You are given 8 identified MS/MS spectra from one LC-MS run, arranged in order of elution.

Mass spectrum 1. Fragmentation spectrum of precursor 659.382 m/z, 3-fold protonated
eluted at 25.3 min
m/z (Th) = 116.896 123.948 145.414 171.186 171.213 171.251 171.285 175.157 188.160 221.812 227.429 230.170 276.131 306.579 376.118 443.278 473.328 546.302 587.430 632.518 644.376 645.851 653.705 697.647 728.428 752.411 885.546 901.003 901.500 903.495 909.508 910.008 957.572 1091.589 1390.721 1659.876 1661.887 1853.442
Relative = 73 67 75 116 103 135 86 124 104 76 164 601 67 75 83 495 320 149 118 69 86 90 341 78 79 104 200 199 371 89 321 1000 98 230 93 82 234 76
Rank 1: [+229.1629]-K[+229.1629]C[+71.0371]NTDQAGRPK[+229.1629]
Certainty: probable
Close rivals: none found
Neutral mass: 1975.124 Da
Ion assignments:
473.328,y2
885.546,y6
443.278,y6 2+
587.430,b1
1091.589,b5
546.302,b5 2+
645.851,b7 2+
752.411,b9 2+
653.705,parent-NH3 3+
230.170,whole tag

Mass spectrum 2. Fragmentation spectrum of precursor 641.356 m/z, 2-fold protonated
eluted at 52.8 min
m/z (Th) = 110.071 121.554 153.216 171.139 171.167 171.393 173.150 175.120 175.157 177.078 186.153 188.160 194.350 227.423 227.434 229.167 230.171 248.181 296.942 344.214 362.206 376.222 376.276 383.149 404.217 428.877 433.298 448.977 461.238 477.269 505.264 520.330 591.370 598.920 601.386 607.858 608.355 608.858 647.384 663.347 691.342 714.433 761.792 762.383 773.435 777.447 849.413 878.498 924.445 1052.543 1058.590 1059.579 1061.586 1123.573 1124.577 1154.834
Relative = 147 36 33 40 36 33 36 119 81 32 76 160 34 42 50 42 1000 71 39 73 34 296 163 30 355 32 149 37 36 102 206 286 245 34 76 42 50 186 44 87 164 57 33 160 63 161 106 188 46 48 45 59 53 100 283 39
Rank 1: [+229.1629]-C[+71.0371]TWASGK[+229.1629]
Certainty: probable
Close rivals: none found
Neutral mass: 1280.697 Da
Ion assignments:
376.276,y1
433.298,y2
520.330,y3
591.370,y4
777.447,y5
878.498,y6
404.217,b1
505.264,b2
691.342,b3
762.383,b4
849.413,b5
376.222,a1
477.269,a2
663.347,a3
230.171,whole tag

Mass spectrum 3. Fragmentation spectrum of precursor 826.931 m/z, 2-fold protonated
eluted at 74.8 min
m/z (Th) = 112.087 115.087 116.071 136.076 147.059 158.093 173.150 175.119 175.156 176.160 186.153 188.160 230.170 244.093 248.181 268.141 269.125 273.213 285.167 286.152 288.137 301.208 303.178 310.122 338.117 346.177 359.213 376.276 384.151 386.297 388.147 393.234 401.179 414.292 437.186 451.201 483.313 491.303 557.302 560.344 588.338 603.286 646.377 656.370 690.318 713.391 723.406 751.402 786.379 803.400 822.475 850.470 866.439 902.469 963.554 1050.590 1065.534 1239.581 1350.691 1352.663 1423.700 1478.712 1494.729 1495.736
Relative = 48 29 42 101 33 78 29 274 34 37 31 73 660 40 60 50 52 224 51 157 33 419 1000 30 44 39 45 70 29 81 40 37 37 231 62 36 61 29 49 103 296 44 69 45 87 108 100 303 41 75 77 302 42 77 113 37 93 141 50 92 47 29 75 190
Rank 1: [+229.1629]-ALC[+71.0371]YVISGQDQR
Certainty: probable
Close rivals: none found
Neutral mass: 1651.847 Da
Ion assignments:
175.119,y1
303.178,y2
603.286,y5
690.318,y6
803.400,y7
902.469,y8
1065.534,y9
1239.581,y10
1352.663,y11
301.208,b1
414.292,b2
588.338,b3
751.402,b4
850.470,b5
963.554,b6
1050.590,b7
1350.691,b10
158.093,y1-NH3
285.167,y2-H2O
286.152,y2-NH3
401.179,y3-NH3
786.379,y7-NH3
273.213,a1
386.297,a2
560.344,a3
723.406,a4
822.475,a5
244.093,internal QD
288.137,internal LC[+71.0371]
310.122,internal C[+71.0371]Y-CO
338.117,internal C[+71.0371]Y
388.147,internal SGQD
437.186,internal C[+71.0371]YV
451.201,internal LC[+71.0371]Y
112.087,R-NH3 immonium
136.076,Y immonium
230.170,whole tag

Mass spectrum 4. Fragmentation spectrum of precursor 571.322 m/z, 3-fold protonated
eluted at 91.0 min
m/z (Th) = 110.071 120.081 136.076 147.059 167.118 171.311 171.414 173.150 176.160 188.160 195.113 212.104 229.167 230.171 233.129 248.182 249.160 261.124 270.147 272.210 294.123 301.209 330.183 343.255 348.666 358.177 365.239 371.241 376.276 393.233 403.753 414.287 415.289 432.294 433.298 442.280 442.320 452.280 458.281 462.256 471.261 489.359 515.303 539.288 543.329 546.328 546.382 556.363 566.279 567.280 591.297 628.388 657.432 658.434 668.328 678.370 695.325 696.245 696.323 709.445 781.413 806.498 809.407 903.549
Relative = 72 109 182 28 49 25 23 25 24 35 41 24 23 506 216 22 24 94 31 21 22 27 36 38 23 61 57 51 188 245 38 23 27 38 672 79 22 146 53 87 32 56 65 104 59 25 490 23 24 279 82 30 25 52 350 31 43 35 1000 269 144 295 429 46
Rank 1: [+229.1629]-YC[+71.0371]ELPPYLGK[+229.1629]
Certainty: probable
Close rivals: none found
Neutral mass: 1710.944 Da
Ion assignments:
376.276,y1
433.298,y2
546.382,y3
709.445,y4
806.498,y5
403.753,y5 2+
903.549,y6
452.280,y6 2+
393.233,b1
567.280,b2
696.323,b3
809.407,b4
415.289,y2-H2O
365.239,a1
539.288,a2
668.328,a3
781.413,a4
167.118,internal PP-CO
195.113,internal PP
233.129,internal PY-CO
261.124,internal PY
358.177,internal PPY
471.261,internal LPPY
136.076,Y immonium
230.171,whole tag

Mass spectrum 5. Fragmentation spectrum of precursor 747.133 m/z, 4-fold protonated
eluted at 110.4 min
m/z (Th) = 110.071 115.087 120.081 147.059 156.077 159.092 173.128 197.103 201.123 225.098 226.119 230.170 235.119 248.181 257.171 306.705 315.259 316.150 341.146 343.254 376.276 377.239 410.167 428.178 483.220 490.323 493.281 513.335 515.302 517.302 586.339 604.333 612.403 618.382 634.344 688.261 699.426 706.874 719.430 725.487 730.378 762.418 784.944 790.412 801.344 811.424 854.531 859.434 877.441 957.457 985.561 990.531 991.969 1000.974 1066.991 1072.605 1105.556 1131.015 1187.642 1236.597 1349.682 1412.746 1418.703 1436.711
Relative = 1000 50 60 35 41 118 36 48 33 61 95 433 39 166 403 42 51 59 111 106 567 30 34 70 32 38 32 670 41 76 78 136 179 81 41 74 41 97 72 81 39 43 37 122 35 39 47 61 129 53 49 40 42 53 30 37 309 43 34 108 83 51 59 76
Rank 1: [+229.1629]-IC[+71.0371]SWSLDMLSHPQDSMELVHK[+229.1629]
Certainty: probable
Close rivals: none found
Neutral mass: 2984.503 Da
Ion assignments:
376.276,y1
513.335,y2
257.171,y2 2+
612.403,y3
306.705,y3 2+
725.487,y4
854.531,y5
1072.605,y7
1412.746,y10
706.874,y10 2+
343.254,b1
517.302,b2
604.333,b3
790.412,b4
877.441,b5
990.531,b6
1105.556,b7
1236.597,b8
1349.682,b9
1436.711,b10
957.457,b14 2+
1000.974,b15 2+
1131.015,b17 2+
859.434,b5-H2O
1418.703,b10-H2O
991.969,b15-H2O 2+
315.259,a1
762.418,a4
173.128,internal SL-CO
197.103,internal SH-CO
201.123,internal SL
225.098,internal SH
226.119,internal PQ
235.119,internal HP
316.150,internal SLD
341.146,internal PQD
428.178,internal PQDS
688.261,internal PQDSME
110.071,H immonium
159.092,W immonium
230.170,whole tag

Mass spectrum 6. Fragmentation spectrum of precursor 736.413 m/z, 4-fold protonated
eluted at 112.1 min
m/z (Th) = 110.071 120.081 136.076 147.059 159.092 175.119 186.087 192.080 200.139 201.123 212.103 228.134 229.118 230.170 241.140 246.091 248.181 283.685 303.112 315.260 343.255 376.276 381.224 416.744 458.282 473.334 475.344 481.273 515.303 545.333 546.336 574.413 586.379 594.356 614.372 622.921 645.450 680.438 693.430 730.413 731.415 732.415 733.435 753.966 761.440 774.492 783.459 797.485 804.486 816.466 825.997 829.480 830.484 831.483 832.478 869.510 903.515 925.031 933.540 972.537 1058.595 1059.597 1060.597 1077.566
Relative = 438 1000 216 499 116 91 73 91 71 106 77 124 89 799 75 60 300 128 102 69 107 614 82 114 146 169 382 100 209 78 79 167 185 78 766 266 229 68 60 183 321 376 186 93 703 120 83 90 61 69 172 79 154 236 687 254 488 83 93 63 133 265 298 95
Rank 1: [+229.1629]-IDGVFAAC[+71.0371]QSGSFDK[+229.1629]LEAVVK[+229.1629]
Certainty: probable
Close rivals: none found
Neutral mass: 2941.623 Da
Ion assignments:
376.276,y1
475.344,y2
574.413,y3
645.450,y4
774.492,y5
622.921,y7 2+
680.438,y8 2+
753.966,y9 2+
797.485,y10 2+
825.997,y11 2+
869.510,y12 2+
933.540,y13 2+
343.255,b1
458.282,b2
515.303,b3
614.372,b4
761.440,b5
832.478,b6
903.515,b7
1077.566,b8
925.031,y13-NH3 2+
315.260,a1
586.379,a4
804.486,a6
246.091,internal AC[+71.0371]
303.112,internal C[+71.0371]Q
120.081,F immonium
230.170,whole tag

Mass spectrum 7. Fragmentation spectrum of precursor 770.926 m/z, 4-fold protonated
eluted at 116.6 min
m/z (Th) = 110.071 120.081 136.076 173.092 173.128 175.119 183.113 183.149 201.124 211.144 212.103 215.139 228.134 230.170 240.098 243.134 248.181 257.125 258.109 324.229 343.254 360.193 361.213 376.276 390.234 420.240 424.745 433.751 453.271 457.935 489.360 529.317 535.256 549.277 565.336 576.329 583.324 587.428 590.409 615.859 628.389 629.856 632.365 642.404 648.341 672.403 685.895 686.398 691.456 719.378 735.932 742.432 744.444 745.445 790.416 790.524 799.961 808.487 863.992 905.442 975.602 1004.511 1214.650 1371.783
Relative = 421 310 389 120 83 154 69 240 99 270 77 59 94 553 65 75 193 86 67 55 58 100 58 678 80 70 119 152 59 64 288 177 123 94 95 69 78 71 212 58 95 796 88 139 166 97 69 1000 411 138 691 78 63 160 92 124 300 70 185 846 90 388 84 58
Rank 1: [+229.1629]-MC[+71.0371]LAADVPLIESGTAGYLGQVTTIK[+229.1629]
Certainty: probable
Close rivals: none found
Neutral mass: 3079.675 Da
Ion assignments:
376.276,y1
489.360,y2
590.409,y3
691.456,y4
790.524,y5
975.602,y7
361.213,b1
535.256,b2
648.341,b3
719.378,b4
790.416,b5
905.442,b6
1004.511,b7
1214.650,b9
258.109,internal AAD
324.229,internal PLI
453.271,internal PLIE
136.076,Y immonium
230.170,whole tag

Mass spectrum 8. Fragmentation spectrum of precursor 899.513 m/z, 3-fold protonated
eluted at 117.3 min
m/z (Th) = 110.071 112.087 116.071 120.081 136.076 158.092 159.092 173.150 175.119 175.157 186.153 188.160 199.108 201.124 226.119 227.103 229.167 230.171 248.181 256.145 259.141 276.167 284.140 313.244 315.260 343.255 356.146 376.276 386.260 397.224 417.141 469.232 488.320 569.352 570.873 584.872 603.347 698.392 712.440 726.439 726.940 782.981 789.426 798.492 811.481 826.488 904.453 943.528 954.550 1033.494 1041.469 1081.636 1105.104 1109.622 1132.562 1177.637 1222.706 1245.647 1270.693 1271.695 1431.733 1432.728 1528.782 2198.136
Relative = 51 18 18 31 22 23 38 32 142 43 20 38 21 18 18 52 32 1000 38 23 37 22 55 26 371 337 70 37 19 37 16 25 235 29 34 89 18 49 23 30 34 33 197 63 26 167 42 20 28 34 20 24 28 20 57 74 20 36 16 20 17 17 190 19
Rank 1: (tmt)-IPEELK(tmt)PWLVEDWDLVTR
Certainty: probable
Close rivals: none found
Chemical formula: C121[13C]8H200N26[15N]2O34
Neutral mass: 2695.517 Da
Ion assignments:
175.119,y1
276.167,y2
488.320,y4
603.347,y5
789.426,y6
904.453,y7
1033.494,y8
1132.562,y9
1245.647,y10
1431.733,y11
1528.782,y12
943.528,y13 2+
1177.637,y17 2+
343.255,b1
569.352,b3
698.392,b4
811.481,b5
584.872,b6 2+
726.439,b8 2+
782.981,b9 2+
954.550,b12 2+
1105.104,b14 2+
158.092,y1-NH3
259.141,y2-NH3
315.260,a1
199.108,internal PE-CO
201.124,internal VT
227.103,internal PE
256.145,internal PW-CO
284.140,internal PW
356.146,internal PEE
397.224,internal PWL
417.141,internal DWD
469.232,internal PEEL
826.488,internal PEELK(tmt)
112.087,R-NH3 immonium
159.092,W immonium
230.171,whole tag
726.940,b8 2+ M+1
1432.728,y11 M+1

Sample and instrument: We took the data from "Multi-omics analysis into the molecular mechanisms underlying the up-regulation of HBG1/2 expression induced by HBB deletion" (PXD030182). Source organism: Homo sapiens. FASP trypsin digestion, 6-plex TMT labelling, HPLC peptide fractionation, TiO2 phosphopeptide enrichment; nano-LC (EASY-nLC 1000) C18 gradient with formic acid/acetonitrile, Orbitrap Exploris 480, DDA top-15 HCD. Recorded for this sample: strain: HUDEP2; material: cells; mixed conditions: wild type and HBB knockout. Protein digestion was performed with trypsin. Fragmented by HCD.